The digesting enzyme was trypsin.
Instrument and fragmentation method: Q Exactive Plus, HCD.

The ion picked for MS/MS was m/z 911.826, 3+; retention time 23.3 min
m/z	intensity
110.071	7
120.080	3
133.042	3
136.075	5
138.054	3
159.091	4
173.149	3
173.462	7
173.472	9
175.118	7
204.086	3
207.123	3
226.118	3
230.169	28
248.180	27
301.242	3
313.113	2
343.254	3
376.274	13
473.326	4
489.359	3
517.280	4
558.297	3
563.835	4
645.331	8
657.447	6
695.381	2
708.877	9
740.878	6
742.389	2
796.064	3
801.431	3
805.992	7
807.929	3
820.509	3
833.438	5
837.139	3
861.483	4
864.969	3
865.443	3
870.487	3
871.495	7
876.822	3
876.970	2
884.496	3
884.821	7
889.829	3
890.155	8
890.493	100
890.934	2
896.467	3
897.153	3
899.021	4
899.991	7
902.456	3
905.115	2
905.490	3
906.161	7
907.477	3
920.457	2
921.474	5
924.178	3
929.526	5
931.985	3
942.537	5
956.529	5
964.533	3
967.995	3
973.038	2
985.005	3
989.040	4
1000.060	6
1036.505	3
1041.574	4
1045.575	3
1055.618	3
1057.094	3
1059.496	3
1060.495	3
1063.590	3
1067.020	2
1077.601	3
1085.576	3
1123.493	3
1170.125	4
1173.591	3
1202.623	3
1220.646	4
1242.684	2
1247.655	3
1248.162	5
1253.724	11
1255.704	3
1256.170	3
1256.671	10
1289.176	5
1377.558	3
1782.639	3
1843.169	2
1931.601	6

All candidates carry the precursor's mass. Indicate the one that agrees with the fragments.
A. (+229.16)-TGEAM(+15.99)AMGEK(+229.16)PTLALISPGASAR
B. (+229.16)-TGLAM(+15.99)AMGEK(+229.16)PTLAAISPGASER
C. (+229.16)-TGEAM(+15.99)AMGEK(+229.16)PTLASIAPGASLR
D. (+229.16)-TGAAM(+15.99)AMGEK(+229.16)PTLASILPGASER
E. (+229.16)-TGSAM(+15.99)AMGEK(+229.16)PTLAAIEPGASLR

Pick A, (+229.16)-TGEAM(+15.99)AMGEK(+229.16)PTLALISPGASAR. Matching b and y ions: 16 for A, 2 for B, 14 for C, 1 for D and 1 for E.

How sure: 0.95
Identified fragments:
175.118 y1+
230.169 tag ion
517.280 b3+
558.297 y6+
645.331 y7+
740.878 b10++
742.389 b6-CH4SO+
805.992 y14++
871.495 y9+
890.493 parent-CH4SO+++
896.467 b13++
899.021 y16++
931.985 b14++
942.537 y10+
964.533 y17++
1000.060 y18++
1055.618 y11+
1059.496 b9-CH4SO+
1060.495 b9-CH4SO+ 13C
1123.493 b9+
1253.724 y13+